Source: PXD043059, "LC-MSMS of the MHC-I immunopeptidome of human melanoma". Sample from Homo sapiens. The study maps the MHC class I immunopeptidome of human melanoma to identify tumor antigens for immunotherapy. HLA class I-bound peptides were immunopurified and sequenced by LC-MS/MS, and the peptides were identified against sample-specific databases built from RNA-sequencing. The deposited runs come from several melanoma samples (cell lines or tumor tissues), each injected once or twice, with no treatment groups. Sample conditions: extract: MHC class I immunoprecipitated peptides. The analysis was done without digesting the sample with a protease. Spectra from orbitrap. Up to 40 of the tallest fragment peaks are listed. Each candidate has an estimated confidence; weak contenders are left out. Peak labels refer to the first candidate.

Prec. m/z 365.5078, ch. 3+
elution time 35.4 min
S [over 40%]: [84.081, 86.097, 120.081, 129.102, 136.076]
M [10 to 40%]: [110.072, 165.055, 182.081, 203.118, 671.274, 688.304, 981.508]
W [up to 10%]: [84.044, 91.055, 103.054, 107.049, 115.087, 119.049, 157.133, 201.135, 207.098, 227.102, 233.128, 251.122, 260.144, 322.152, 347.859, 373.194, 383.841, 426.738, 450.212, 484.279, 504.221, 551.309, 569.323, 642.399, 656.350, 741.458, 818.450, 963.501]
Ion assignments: [(120.08, "imm F"), (136.08, "imm Y"), (84.08, "imm K-NH3"), (688.30, "y6"), (182.08, "y1"), (671.27, "y6-NH3"), (110.07, "imm H"), (251.12, "a2"), (84.04, "imm Q-NH3"), (450.21, "int(PSHQ)"), (504.22, "y4"), (322.15, "int(PSH)")]
ID: FMKPSHQGY, probability 90%
Calculated monoisotopic mass: 1093.5015 Da
Precursor mass error: +0.1 ppm